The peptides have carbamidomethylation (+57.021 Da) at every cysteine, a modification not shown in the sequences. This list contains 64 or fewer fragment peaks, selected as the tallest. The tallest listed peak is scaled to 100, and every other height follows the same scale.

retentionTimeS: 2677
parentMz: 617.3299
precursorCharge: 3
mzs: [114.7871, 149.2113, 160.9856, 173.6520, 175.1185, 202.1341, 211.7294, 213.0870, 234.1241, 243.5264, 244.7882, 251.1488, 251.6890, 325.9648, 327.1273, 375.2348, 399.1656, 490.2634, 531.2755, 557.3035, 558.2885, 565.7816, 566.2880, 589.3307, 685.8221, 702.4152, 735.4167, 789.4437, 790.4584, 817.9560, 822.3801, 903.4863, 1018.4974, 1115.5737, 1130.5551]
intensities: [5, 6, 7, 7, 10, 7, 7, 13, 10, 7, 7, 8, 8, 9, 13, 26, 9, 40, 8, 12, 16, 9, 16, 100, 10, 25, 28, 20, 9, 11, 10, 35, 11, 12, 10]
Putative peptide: KHLEINPDNSIVDSLR (very strong, 99%)
Calculated mass: 1848.9694 Da | Order not fixed by the main ion series: K1-N6, P7-D8, S14-L15
Annotated peaks: y1 at 175.1185 | int. PD at 213.0870 | int. HL at 251.1488 | int. NPD at 327.1273 | y3 at 375.2348 | y4 at 490.2634 | b9^2 at 531.2755 | y10^2 at 558.2885 | b10-H2O^2 at 565.7816 | y5 at 589.3307 | y6 at 702.4152 | b6 at 735.4167 | y7 at 789.4437 | y8 at 903.4863 | y10 at 1115.5737 | b10-H2O at 1130.5551

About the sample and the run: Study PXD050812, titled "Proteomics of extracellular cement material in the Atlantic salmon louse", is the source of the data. The sample was prepared from Lepeophtheirus salmonis. Experimental condition: material: cement (egg string material); time: adult female; extract: SDS-PAGE gel band at 100 kDa. Proteolysis: trypsin. Fragmentation was carried out by HCD, with Orbitrap Eclipse as the instrument.